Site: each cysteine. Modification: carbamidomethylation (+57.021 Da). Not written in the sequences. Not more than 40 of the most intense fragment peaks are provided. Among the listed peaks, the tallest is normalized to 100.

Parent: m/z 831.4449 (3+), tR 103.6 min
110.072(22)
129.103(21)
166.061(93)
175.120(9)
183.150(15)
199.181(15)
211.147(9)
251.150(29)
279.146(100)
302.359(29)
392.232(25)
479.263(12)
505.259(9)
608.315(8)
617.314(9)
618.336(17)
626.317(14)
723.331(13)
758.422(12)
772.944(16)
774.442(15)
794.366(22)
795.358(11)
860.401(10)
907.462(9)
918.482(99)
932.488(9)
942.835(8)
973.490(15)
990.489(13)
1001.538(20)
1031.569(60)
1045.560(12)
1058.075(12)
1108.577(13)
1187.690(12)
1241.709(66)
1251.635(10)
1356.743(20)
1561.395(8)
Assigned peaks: 175.120 (y(1) +R) | 505.259 (y(4) +CLG) | 618.336 (y(5) +I) | 774.442 (y(7) +GV) | 918.482 (y(9) +SG) | 1031.569 (y(10) +L) | 1241.709 (y(12) +PI) | 1356.743 (y(13) +D) | 166.061 (b(1) +(fo)-H) | 279.146 (b(2) +I) | 392.232 (b(3) +I) | 479.263 (b(4) +S) | 608.315 (b(5) +E) | 723.331 (b(6) +D) | 794.366 (b(7) +A) | 907.462 (b(8) +L) | 1251.635 (b(11) +TKD) | 626.317 (b(11)²⁺) | 990.489 (b(9)-H2O) | 617.314 (b(11)-H2O²⁺) | 251.150 (a(2)) | 183.150 (internal-PI-CO) | 211.147 (internal-PI) | 110.072 (immonium H)
Top hit: (fo)-HIISEDALTKDPILSGGVICLGR (highly likely, 85%)
Modified residues: formylation on the N-terminus; Formula: C108H182N30O35S; Precursor mass error: +1.0 ppm; Matched intensity: 76%; Backbone bonds with an ion: 16 of 22; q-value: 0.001; From protein: Mitochondrial import inner membrane translocase subunit TIM54 (TIM54, P47045)

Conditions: Sample organism: Saccharomyces cerevisiae. Sample conditions: material: isolated mitochondria; extract: digitonin-solubilised protein complexes, blue native gel slice; fraction: gel slice 113. Peptides were generated by digestion with trypsin. MS instrument: Orbitrap Exploris 480.